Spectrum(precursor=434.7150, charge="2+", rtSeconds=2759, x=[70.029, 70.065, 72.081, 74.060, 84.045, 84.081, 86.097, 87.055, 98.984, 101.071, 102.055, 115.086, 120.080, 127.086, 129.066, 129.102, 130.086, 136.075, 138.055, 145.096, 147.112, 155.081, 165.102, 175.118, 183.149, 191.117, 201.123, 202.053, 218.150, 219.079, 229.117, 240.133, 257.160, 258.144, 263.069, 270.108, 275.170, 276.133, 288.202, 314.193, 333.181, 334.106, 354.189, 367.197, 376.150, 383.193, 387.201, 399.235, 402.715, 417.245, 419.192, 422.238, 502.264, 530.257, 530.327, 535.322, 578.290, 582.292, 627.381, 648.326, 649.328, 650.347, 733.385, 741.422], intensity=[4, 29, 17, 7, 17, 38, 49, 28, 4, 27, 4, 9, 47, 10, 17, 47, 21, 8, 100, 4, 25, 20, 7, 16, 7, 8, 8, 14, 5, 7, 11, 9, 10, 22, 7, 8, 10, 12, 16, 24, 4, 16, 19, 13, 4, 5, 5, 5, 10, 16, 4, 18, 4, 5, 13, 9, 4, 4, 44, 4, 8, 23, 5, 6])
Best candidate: AM[Oxidation]DLFQK [0.99]
Modifications: oxidation on M2
Precursor mass error: -0.7 ppm
Explained intensity: 45%
Cleavages seen: 5 of 6
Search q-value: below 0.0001
Protein: TOM70 (MEDL_47687, A0A8S3U2T2)
Location: 365-371
Organism: Mytilus edulis
Ions assigned:
ion	m/z
imm. Q-NH3	84.045
imm. K-NH3	84.081
imm. L/I	86.097
imm. Q	101.071
imm. F	120.080
y1-H2O	129.102
y1-NH3	130.086
y1	147.112
b2-CH4SO	155.081
b2	219.079
y2-H2O	257.160
y2-NH3	258.144
b3-CH4SO	270.108
y2	275.170
b3	334.106
internal-M[Oxidation]DL	376.150
b4-CH4SO	383.193
precursor-CH4SO^2	402.715
y3	422.238
b5-CH4SO	530.257
y4	535.322
y5	650.347
y6-CH4SO	733.385

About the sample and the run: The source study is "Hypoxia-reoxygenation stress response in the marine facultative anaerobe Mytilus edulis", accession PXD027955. The specimen is from Mytilus edulis. Sample details: material: digestive gland mitochondria; extract: phosphoprotein enrichment; treatment: hypoxia-reoxygenation (10 min anoxia, 15 min reoxygenation). Digested with trypsin. Measured on Q Exactive.